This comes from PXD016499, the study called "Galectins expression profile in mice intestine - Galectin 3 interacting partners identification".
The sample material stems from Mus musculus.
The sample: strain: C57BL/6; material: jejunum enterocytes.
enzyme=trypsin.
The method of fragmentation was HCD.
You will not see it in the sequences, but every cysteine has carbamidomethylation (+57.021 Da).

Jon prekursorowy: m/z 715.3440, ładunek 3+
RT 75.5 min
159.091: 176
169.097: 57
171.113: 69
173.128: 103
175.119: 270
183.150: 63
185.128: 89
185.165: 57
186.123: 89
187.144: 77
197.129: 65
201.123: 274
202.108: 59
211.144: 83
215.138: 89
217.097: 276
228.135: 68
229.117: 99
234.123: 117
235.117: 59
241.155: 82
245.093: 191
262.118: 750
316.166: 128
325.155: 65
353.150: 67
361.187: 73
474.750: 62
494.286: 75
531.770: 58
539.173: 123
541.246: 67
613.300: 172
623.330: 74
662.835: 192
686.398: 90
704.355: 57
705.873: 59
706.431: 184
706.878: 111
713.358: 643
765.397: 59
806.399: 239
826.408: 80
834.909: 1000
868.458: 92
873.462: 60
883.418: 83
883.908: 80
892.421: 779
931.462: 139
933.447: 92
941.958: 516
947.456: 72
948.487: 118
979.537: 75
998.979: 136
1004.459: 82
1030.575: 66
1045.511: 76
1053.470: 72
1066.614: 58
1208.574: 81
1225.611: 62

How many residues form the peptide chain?
17 residues in total.

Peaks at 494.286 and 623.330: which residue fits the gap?
Here the gap is 129.044, a match for glutamate (E) with its residue mass of 129.043.

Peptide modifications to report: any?
No modification to report.

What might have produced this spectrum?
{"FNVDGWTVYNPVEEYRR": 0.99}

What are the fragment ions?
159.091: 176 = W immonium
169.097: 57 = unassigned
171.113: 69 = unassigned
173.128: 103 = internal TV-CO
175.119: 270 = y_1+
183.150: 63 = unassigned
185.128: 89 = unassigned
185.165: 57 = unassigned
186.123: 89 = unassigned
187.144: 77 = unassigned
197.129: 65 = internal PV
201.123: 274 = internal TV
202.108: 59 = unassigned
211.144: 83 = unassigned
215.138: 89 = unassigned
217.097: 276 = unassigned
228.135: 68 = unassigned
229.117: 99 = internal VE
234.123: 117 = a_2+
235.117: 59 = unassigned
241.155: 82 = unassigned
245.093: 191 = b_2-NH3+
262.118: 750 = b_2+
316.166: 128 = unassigned
325.155: 65 = unassigned
353.150: 67 = unassigned
361.187: 73 = b_3+
474.750: 62 = y_7++
494.286: 75 = y_3+
531.770: 58 = y_8++
539.173: 123 = unassigned
541.246: 67 = unassigned
613.300: 172 = y_9++
623.330: 74 = y_4+
662.835: 192 = y_10++
686.398: 90 = unassigned
704.355: 57 = y_11-H2O++
705.873: 59 = unassigned
706.431: 184 = unassigned
706.878: 111 = unassigned
713.358: 643 = y_11++
765.397: 59 = unassigned
806.399: 239 = y_12++
826.408: 80 = unassigned
834.909: 1000 = y_13++
868.458: 92 = unassigned
873.462: 60 = unassigned
883.418: 83 = y_14-H2O++
883.908: 80 = y_14-NH3++
892.421: 779 = y_14++
931.462: 139 = y_7-NH3+
933.447: 92 = y_15-NH3++
941.958: 516 = y_15++
947.456: 72 = unassigned
948.487: 118 = y_7+
979.537: 75 = unassigned
998.979: 136 = y_16++
1004.459: 82 = unassigned
1030.575: 66 = unassigned
1045.511: 76 = y_8-NH3+
1053.470: 72 = unassigned
1066.614: 58 = unassigned
1208.574: 81 = y_9-NH3+
1225.611: 62 = unassigned

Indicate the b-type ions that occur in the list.
b2 and b3.

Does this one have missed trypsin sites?
Missed after R16; count 1.

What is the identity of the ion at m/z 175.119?
It is y_1+ at m/z 175.119: the last residue (R), charge 1+.

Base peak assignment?
The annotation at m/z 834.909 is y_13++, which stands for the last 13 residues (GWTVYNPVEEYRR), charge 2+.